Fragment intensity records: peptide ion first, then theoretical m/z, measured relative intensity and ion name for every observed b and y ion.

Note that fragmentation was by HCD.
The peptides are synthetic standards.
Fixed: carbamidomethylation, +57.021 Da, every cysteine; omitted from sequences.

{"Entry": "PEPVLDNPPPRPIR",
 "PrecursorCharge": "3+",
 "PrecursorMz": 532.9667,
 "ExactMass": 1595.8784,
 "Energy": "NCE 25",
 "peak_list": {"227.1026": [0.23, "b2"], "416.7612": [0.02, "y7²⁺"], "473.7827": [0.08, "y8²⁺"], "531.2961": [0.05, "y9²⁺"], "587.8382": [0.11, "y10²⁺"], "637.3724": [0.05, "y11²⁺"], "685.8988": [1.00, "y12²⁺"], "750.4201": [0.03, "y13²⁺"]}}

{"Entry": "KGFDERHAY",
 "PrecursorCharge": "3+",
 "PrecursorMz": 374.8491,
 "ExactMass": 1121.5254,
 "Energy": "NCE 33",
 "peak_list": {"182.0812": [1.00, "y1"], "186.1237": [0.03, "b2"], "253.1183": [0.26, "y2"], "273.6428": [0.02, "y4²⁺"], "333.1921": [0.03, "b3"], "338.1641": [0.25, "y5²⁺"], "367.1850": [0.05, "b6²⁺"], "390.1772": [0.12, "y3"], "395.6776": [0.08, "y6²⁺"], "435.7145": [0.08, "b7²⁺"], "448.2191": [0.11, "b4"], "469.2118": [0.07, "y7²⁺"], "471.2330": [0.02, "b8²⁺"], "497.7225": [0.22, "y8²⁺"], "546.2783": [0.14, "y4"], "577.2617": [0.08, "b5"], "675.3209": [0.29, "y5"], "733.3628": [0.06, "b6"], "790.3478": [0.56, "y6"]}}

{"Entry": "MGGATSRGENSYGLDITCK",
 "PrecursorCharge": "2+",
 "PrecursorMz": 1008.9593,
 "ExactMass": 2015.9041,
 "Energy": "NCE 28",
 "peak_list": {"147.1128": [0.08, "y1"], "307.1435": [0.90, "y2"], "408.1911": [1.00, "y3"], "521.2752": [0.98, "y4"], "636.3021": [0.40, "y5"], "661.3086": [0.17, "b7"], "691.3119": [0.06, "b14²⁺"], "748.8254": [0.50, "b15²⁺"], "805.3674": [0.15, "b16²⁺"], "806.4077": [0.29, "y7"], "847.3727": [0.40, "b9"], "855.8912": [0.08, "b17²⁺"], "914.9283": [0.06, "y17²⁺"], "943.4391": [0.08, "y18²⁺"], "961.4156": [0.19, "b10"], "969.4710": [0.17, "y8"], "1056.5031": [0.08, "y9"], "1170.5459": [0.17, "y10"], "1211.5110": [0.35, "b12"], "1268.5325": [0.10, "b13"], "1356.6100": [0.06, "y12"], "1381.6165": [0.35, "b14"], "1496.6434": [0.79, "b15"], "1609.7275": [0.25, "b16"], "1710.7751": [0.12, "b17"]}}

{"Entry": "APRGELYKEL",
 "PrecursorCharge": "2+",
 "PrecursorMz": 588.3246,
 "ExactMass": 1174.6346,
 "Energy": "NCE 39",
 "peak_list": {"132.1019": [0.14, "y1"], "169.0972": [0.02, "b2"], "261.1445": [0.02, "y2"], "312.6768": [0.01, "b6²⁺"], "325.1983": [0.09, "b3"], "382.2197": [0.03, "b4"], "389.2395": [0.09, "y3"], "458.2560": [0.02, "b8²⁺"], "511.2623": [0.55, "b5"], "522.7773": [0.42, "b9²⁺"], "624.3464": [0.81, "b6"], "787.4097": [1.00, "b7"], "915.5047": [0.42, "b8"], "1044.5472": [0.01, "b9"]}}

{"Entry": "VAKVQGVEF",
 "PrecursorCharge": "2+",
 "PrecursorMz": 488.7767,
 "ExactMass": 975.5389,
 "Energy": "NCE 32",
 "peak_list": {"166.0863": [1.00, "y1"], "171.1128": [0.17, "b2"], "295.1288": [0.09, "y2"], "299.2078": [0.13, "b3"], "398.2762": [0.19, "b4"], "526.3348": [0.09, "b5"], "583.3562": [0.33, "b6"], "682.4246": [0.29, "b7"], "806.4407": [0.21, "y7"], "811.4672": [0.14, "b8"], "877.4778": [0.16, "y8"]}}

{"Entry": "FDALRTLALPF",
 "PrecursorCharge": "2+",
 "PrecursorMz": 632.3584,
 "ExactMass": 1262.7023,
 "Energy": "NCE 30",
 "peak_list": {"166.0863": [0.03, "y1"], "263.1390": [1.00, "y2"], "376.2231": [0.03, "y3"], "444.7505": [0.01, "b8²⁺"], "817.4567": [0.03, "b7"], "888.4938": [0.16, "b8"], "1001.5778": [0.56, "b9"]}}

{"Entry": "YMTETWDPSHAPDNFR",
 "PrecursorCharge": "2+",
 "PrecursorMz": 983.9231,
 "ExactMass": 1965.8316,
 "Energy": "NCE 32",
 "peak_list": {"175.1190": [0.05, "y1"], "295.1111": [0.10, "b2"], "396.1588": [0.06, "b3"], "436.2303": [0.17, "y3"], "472.2227": [0.02, "y8²⁺"], "520.7490": [0.10, "y9²⁺"], "525.2014": [0.03, "b4"], "551.2573": [0.01, "y4"], "578.2625": [0.03, "y10²⁺"], "648.3100": [0.32, "y5"], "671.3022": [0.03, "y11²⁺"], "719.3471": [0.19, "y6"], "721.8260": [0.07, "y12²⁺"], "836.8712": [0.08, "y14²⁺"], "856.4060": [0.09, "y7"], "902.3914": [0.03, "y15²⁺"], "927.3553": [0.03, "b7"], "943.4380": [0.04, "y8"], "1040.4908": [1.00, "y9"], "1155.5178": [0.15, "y10"], "1248.4990": [0.04, "b10"], "1319.5361": [0.04, "b11"], "1341.5970": [0.11, "y11"], "1442.6448": [0.09, "y12"], "1571.6874": [0.03, "y13"], "1672.7350": [0.04, "y14"]}}